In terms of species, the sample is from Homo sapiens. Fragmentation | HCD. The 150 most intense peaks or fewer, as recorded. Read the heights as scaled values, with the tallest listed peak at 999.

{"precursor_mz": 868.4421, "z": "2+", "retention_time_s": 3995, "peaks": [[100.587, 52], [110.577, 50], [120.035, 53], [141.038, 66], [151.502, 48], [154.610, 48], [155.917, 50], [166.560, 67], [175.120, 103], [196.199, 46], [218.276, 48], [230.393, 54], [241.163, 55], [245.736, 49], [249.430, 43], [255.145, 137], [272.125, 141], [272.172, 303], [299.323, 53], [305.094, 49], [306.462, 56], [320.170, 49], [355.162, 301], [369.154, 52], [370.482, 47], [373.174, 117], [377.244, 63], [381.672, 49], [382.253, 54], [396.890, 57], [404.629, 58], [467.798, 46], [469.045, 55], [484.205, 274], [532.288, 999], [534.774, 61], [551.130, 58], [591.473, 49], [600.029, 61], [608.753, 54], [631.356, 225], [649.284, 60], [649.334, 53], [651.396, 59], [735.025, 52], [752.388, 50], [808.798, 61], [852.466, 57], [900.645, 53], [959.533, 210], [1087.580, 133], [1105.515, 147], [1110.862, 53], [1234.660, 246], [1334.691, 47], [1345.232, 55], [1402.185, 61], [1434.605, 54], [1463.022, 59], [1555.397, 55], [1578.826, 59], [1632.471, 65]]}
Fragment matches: 175.120: y1+, 255.145: y2-NH3+, 272.125: b2+, 272.172: y2+, 355.162: b3-H2O+, 373.174: b3+, 484.205: b4-H2O+, 532.288: y4+, 631.356: y5+, 649.284: b5+, 959.533: y8+, 1105.515: b9+, 1234.660: y10+
Peptide matches: {"(carb)-DLTEFQTNLVPYPR": 0.99}
Modifications: carbamylation on the N-terminus; Molecular formula: C78H118N20O25; Monoisotopic mass: 1734.8577 Da; Neutral mass: 1734.870 Da